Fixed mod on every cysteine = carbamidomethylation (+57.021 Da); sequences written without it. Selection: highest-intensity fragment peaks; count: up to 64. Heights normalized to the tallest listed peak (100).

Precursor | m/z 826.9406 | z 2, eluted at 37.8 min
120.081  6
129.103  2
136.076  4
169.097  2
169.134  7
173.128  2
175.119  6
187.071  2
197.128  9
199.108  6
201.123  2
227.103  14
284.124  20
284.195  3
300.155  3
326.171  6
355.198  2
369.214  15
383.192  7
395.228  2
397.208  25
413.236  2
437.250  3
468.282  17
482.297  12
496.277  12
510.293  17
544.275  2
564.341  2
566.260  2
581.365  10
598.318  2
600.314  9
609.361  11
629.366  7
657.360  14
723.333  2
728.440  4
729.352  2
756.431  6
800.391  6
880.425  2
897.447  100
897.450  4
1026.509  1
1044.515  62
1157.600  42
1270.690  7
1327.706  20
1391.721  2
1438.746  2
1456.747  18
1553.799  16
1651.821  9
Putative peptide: VPEGLLFPAEYYVR (confident)
PTMs: none; Chemical formula: C80H117N17O21; Theoretical neutral mass: 1651.8610 Da; Backbone bonds with an ion: 12 of 13; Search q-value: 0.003; Source protein: Partner and localizer of BRCA2 (PALB2, Q86YC2); Neutral mass: 1651.867 Da; Specificity: one end was not made by the enzyme; Order not fixed by the main ion series: Y12-V13
What each peak is: {"897.447": "y7", "1044.515": "y8", "1157.600": "y9", "397.208": "int PEGL", "284.124": "int PEG", "1327.706": "y11", "1456.747": "y12", "510.293": "int PEGLL", "468.282": "a5", "1553.799": "y13", "227.103": "int PE", "657.360": "int PEGLLF", "496.277": "b5", "609.361": "b6", "581.365": "a6", "600.314": "y4", "197.128": "b2", "1270.690": "y10", "169.134": "a2", "383.192": "b4", "756.431": "b7", "175.119": "y1", "199.108": "int PE-CO", "800.391": "y6", "120.081": "F immonium", "326.171": "b3", "136.076": "Y immonium", "284.195": "int GLL", "300.155": "int EGL", "437.250": "y3", "880.425": "y7-NH3", "729.352": "y5", "355.198": "a4", "1438.746": "y12-H2O", "187.071": "int EG", "723.333": "int PAEYYV", "169.097": "int PA", "1026.509": "y8-H2O"}

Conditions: organism=Homo sapiens. The proteins had been digested by trypsin. Spectra were acquired by HCD fragmentation; the instrument was Q Exactive.